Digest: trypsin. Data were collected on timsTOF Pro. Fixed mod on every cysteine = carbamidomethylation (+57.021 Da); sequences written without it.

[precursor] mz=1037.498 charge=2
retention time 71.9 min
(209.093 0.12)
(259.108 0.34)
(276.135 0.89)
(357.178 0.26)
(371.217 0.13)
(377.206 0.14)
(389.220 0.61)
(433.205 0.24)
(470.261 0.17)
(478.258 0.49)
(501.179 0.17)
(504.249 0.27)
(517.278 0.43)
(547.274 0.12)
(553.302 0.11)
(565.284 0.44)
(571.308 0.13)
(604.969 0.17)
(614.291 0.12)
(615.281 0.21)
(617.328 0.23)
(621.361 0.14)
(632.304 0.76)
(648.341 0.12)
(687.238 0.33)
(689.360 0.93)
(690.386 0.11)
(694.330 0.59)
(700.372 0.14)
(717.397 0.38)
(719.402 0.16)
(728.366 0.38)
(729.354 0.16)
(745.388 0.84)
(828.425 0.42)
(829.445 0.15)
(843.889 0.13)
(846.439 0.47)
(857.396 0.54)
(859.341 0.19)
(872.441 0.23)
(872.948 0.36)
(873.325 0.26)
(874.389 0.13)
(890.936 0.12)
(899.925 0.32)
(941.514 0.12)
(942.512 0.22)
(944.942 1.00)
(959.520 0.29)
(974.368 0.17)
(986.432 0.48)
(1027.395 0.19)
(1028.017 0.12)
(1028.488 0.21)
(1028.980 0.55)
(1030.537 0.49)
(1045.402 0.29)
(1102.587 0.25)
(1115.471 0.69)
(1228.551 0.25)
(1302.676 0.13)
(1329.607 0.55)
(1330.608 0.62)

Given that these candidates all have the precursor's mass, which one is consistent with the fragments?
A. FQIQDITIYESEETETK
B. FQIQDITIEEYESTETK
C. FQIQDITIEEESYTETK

Answer B: FQIQDITIEEYESTETK. Match counts for b and y ions: 13 for A, 17 for B and 15 for C.

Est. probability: 99%
Matched peaks:
377.206 → y3
478.258 → y4
565.284 → y5
694.330 → y6
857.396 → y7
986.432 → y8
1115.471 → y9
1228.551 → y10
1329.607 → y11
899.925 → y15^2+
276.135 → b2
389.220 → b3
517.278 → b4
632.304 → b5
745.388 → b6
846.439 → b7
959.520 → b8
547.274 → y5-H2O
890.936 → y15-H2O^2+
259.108 → b2-NH3
614.291 → b5-H2O
615.281 → b5-NH3
728.366 → b6-NH3
828.425 → b7-H2O
941.514 → b8-H2O
717.397 → a6
1028.488 → precursor-H2O^2+
1028.980 → precursor-NH3^2+
357.178 → int IQD
470.261 → int IQDI
1330.608 → y11 13C